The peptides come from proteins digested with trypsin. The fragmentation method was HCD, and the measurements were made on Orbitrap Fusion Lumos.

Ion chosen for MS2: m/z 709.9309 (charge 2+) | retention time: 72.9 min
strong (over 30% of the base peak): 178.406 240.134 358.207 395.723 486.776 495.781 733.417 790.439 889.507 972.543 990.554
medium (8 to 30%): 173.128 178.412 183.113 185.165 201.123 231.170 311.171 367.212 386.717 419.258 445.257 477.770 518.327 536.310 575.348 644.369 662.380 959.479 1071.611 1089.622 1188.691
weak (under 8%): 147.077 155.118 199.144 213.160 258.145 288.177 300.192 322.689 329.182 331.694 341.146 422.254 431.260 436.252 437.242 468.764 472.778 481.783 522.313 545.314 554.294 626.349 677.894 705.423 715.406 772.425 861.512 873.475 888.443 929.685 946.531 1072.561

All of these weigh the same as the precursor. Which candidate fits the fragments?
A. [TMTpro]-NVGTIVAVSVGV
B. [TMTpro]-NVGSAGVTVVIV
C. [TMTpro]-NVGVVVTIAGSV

Answer: B ([TMTpro]-NVGSAGVTVVIV). The matched b and y ions number 3 for A, 11 for B and 3 for C.

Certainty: 99%
Fragment matches: b6 (790.439); b8-18 (972.543); b5 (733.417); b8 (990.554); b7 (889.507); GVT-18 internal (240.134); b4 (662.380); b9 (1089.622); y2 (231.170); b2 (518.327); b3 (575.348); b10 (1188.691); VT internal (201.123); b9-18 (1071.611); b4-18 (644.369); VT-18 internal (183.113); b1 (419.258); VT-28 internal (173.128); y2-18 (213.160); a7 (861.512); b5-18 (715.406); GVT internal (258.145); VTV internal (300.192); a5 (705.423); b6-18 (772.425); VV internal (199.144); AGVT internal (329.182)